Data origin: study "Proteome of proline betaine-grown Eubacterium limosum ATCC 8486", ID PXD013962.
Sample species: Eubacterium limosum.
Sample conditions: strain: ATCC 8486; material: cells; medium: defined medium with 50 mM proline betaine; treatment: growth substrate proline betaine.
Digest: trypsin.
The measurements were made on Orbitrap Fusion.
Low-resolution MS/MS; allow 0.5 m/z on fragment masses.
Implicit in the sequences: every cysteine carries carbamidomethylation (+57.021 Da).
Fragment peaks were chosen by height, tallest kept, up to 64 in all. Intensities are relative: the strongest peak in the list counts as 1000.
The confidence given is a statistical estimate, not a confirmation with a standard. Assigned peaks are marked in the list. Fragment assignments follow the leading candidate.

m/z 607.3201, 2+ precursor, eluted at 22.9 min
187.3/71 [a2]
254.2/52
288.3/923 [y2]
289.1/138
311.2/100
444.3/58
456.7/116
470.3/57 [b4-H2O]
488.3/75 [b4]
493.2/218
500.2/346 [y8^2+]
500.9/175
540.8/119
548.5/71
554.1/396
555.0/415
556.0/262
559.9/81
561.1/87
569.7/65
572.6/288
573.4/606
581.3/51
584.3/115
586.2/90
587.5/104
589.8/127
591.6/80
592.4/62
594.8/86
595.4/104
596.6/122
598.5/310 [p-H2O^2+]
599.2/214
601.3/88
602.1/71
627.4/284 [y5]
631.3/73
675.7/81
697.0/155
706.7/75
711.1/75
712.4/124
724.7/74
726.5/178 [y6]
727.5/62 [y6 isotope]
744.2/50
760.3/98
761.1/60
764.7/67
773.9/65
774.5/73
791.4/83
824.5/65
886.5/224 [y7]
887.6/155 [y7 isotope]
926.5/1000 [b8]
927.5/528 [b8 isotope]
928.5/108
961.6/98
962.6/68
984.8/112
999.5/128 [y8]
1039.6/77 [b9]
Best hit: TLLCVSHDIR
Confidence: 99%
Calculated monoisotopic mass: 1212.6285 Da | Intensity explained: 42% | Bonds covered: 6 of 9 | Order not shown by the fragments: T1-L2, S6-D8